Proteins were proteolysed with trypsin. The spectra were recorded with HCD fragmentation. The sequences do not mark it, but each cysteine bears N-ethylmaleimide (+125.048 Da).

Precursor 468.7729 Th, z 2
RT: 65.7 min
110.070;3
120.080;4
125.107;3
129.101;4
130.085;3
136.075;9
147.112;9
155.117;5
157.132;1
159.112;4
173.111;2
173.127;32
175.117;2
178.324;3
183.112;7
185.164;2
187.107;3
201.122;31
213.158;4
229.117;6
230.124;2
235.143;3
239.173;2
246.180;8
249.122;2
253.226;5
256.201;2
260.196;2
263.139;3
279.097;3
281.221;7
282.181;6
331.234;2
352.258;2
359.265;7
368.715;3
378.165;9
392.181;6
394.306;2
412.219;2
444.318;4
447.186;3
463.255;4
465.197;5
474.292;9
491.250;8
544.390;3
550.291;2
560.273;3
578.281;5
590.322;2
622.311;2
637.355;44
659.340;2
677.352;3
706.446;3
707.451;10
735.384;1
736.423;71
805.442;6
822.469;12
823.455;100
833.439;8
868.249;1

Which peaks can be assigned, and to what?
y1-H2O 129.10, y1-NH3 130.09, immonium Y 136.08, y1 147.11, internal SV-CO 159.11, a2 173.13, b2-H2O 183.11, internal IV-CO 185.16, internal SV 187.11, b2 201.12, internal IV 213.16, internal VY-CO 235.14, y2 246.18, internal VY 263.14, internal YD 279.10, b3-H2O 282.18, y3 359.27, y6²⁺ 368.72, internal VYD 378.17, b4 463.26, internal SVYD 465.20, y4 474.29, b5-H2O 560.27, b5 578.28, y5 637.36, y6 736.42, y7-H2O 805.44, y7 823.46

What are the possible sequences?
1. LSVYDIVK (prob. 99%)
Probably mixed in: LDYVLALK, charge 2, m/z 467.78; its peaks: b2 229.12, y2 260.20, y3 331.23, b3 392.18, y4 444.32, b4 491.25, y6 706.45